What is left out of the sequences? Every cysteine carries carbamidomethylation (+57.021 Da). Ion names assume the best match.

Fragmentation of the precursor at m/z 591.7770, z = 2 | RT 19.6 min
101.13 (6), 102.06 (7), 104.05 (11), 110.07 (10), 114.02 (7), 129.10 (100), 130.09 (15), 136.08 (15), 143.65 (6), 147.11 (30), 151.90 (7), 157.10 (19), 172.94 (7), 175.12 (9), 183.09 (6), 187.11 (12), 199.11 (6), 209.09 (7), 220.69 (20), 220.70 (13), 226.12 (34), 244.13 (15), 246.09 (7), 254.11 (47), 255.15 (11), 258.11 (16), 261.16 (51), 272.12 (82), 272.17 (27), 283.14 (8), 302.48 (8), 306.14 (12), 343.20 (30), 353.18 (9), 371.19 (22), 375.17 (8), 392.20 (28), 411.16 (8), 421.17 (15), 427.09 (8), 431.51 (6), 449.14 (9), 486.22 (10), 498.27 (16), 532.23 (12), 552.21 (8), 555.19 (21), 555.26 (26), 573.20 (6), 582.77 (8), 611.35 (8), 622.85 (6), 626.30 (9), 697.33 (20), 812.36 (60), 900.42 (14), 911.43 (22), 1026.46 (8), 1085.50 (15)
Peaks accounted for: {"104.05": "M immonium", "129.10": "a1", "130.09": "y1-NH3", "136.08": "Y immonium", "147.11": "y1", "157.10": "b1", "244.13": "a2", "246.09": "internal-MN", "254.11": "b2-H2O", "258.11": "internal-DAA", "261.16": "y2", "272.12": "b2", "306.14": "internal-AAY", "343.20": "a3", "353.18": "b3-H2O", "371.19": "b3", "375.17": "y3-NH3", "392.20": "y3", "421.17": "internal-DAAY", "486.22": "b4", "555.26": "y4", "582.77": "prec-H2O^2+", "626.30": "y5", "697.33": "y6", "812.36": "y7", "911.43": "y8", "1026.46": "y9"}
ID: [+27.9949]-KDVDAAYMNK (prob. 90%)
Molecular formula: C50H79N13O18S
Calculated monoisotopic mass: 1181.5387 Da
Intensity explained: 67%
Order not fixed by the main ion series: none

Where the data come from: The sample material stems from Homo sapiens. Enzyme used for proteolysis: trypsin. The spectra come from Q Exactive, and fragmentation was by HCD.